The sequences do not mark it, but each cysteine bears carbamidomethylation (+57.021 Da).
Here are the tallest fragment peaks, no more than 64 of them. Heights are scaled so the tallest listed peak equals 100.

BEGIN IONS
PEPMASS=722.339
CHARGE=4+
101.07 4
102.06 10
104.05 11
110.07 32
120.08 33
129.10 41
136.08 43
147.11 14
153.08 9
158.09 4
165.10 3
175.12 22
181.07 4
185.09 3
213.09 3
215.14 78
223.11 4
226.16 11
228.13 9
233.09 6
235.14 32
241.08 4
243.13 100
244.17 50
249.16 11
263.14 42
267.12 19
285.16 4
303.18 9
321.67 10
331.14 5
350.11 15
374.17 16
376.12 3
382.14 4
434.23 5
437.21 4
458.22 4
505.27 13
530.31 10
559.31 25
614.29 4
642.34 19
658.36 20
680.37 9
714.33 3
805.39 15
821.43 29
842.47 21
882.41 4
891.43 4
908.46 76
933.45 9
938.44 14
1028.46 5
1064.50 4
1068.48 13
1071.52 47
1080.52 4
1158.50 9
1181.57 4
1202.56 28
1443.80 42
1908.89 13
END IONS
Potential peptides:
1. LEEEKDKQGNLDMEFFQYHASTAR (90%)
Modified residues: none | Bond coverage: 9 of 23 | Protein: Uncharacterized protein (NEMVEDRAFT_v1g243450, A7S7W7) | Organism: Nematostella vectensis | Precursor neutral mass: 2885.327 Da | Stretches of unproven order: L1-E2, E3-E14, S21-A23
Peak labels: y1 = 175.12, y4 = 434.23, y5 = 505.27, y6 = 642.34, y6 2+ = 321.67, y7 = 805.39, y8 = 933.45, y9 = 1080.52, y10 2+ = 614.29, b2 = 243.13, y1-NH3 = 158.09, y3-H2O 2+ = 165.10, y8-H2O 2+ = 458.22, a2 = 215.14, int(GNL) = 285.16, int(DME) = 376.12, immonium Q = 101.07, immonium E = 102.06, immonium M = 104.05, immonium H = 110.07, immonium F = 120.08, immonium Y = 136.08

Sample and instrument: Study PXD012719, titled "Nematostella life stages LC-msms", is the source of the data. Species of origin: Nematostella vectensis. Digestion of the proteins employed trypsin. Instrument for these spectra: Q Exactive. Where isotope peaks gave a fragment's charge, it was converted to its singly charged m/z.